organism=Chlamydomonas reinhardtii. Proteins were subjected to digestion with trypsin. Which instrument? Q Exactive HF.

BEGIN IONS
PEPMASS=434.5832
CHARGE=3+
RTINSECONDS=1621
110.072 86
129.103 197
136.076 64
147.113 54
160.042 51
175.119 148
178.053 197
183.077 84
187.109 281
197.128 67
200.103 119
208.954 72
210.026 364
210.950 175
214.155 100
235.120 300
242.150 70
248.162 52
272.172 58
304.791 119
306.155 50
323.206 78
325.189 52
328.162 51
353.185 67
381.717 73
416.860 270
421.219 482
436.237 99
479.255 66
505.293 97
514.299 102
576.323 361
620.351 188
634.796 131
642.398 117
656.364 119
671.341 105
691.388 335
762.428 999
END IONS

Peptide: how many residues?
Length: 13 residues.

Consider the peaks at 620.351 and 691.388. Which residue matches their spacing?
The separation is 71.037, consistent with alanine (A) at residue mass 71.037.

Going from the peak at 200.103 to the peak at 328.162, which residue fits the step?
That is a gap of 128.059, so it matches glutamine (Q) (residue mass 128.059).

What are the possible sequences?
AQQLVAAAKPHPA
ID confidence: 99%
Other possibilities: n/a

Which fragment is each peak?
* 187.11 = y_2
* 421.22 = y_4
* 620.35 = y_6
* 691.39 = y_7
* 762.43 = y_8
* 381.72 = y_8^2+
* 200.10 = b_2
* 328.16 = b_3
* 306.16 = y_3-H2O
* 183.08 = b_2-NH3
* 214.16 = int QL-CO
* 235.12 = int PH
* 242.15 = int QL
* 110.07 = imm(H)